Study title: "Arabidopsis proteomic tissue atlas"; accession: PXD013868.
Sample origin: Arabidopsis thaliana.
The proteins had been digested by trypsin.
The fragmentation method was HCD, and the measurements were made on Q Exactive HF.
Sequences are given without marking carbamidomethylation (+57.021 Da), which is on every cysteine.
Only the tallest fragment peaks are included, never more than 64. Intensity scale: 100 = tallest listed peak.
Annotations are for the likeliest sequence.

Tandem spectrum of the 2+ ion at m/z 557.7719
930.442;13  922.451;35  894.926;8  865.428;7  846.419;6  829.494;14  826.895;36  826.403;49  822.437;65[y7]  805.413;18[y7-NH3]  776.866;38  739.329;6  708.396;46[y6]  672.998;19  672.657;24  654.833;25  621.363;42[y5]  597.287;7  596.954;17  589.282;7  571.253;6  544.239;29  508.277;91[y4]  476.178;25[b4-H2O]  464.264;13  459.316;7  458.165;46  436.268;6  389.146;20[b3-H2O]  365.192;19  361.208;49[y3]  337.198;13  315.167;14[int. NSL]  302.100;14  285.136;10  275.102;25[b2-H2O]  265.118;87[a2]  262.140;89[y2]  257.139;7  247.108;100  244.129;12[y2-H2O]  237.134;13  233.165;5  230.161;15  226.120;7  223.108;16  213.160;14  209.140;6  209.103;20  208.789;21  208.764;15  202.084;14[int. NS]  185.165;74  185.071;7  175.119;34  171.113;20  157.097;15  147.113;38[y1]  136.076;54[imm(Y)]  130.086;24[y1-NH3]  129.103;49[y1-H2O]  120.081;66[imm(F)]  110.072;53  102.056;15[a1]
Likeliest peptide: EYNSLFVDK
Confidence: 99%
Mods: none | Calculated mass: 1113.5342 Da | Error: -4.5 ppm | Bond coverage: 7 of 8